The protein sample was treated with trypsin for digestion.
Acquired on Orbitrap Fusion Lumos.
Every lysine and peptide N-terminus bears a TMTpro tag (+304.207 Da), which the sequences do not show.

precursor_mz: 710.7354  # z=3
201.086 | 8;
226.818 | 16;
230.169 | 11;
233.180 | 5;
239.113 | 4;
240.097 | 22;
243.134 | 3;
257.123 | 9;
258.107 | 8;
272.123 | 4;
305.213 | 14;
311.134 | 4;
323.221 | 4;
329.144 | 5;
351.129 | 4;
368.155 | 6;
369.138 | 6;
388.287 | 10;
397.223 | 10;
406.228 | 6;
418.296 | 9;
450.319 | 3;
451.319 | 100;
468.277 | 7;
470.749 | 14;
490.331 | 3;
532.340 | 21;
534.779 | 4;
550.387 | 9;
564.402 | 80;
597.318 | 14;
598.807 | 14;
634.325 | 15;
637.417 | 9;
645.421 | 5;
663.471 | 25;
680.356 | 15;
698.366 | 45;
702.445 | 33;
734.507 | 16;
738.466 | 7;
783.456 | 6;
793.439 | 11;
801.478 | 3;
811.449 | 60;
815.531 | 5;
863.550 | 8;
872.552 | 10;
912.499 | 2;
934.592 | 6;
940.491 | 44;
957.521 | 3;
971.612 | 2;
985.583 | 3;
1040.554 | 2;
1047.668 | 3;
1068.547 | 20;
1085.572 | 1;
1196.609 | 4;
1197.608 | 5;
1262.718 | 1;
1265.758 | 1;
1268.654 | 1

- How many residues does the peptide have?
  A total of 13 residues.

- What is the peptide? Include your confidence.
  - YETIEQQAEAVIK	firm, 99%

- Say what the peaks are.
  m/z 201.086: int AE
m/z 240.097: int EQ-H2O
m/z 243.134: int IE
m/z 257.123: int QQ
m/z 258.107: int EQ
m/z 272.123: int AEA
m/z 305.213: tag ion
m/z 311.134: int QAE-H2O
m/z 329.144: int QAE
m/z 451.319: y(1)
m/z 468.277: b(1)
m/z 564.402: y(2)
m/z 597.318: b(2)
m/z 663.471: y(3)
m/z 680.356: b(3)-H2O
m/z 698.366: b(3)
m/z 734.507: y(4)
m/z 783.456: a(4)
m/z 793.439: b(4)-H2O
m/z 811.449: b(4)
m/z 863.550: y(5)
m/z 912.499: a(5)
m/z 934.592: y(6)
m/z 940.491: b(5)
m/z 1040.554: a(6)
m/z 1068.547: b(6)
m/z 1196.609: b(7)
m/z 1197.608: b(7) M+1

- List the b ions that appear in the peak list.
  b1, b2, b3, b4, b5, b6 and b7.

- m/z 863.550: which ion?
  The ion at m/z 863.550 is y(5), corresponding to the last 5 residues (EAVIK), charge 1+.

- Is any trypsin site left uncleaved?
  No missed cleavages.

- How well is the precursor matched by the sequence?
  The mass error is -1.0 ppm, as the calculated m/z is 710.7361.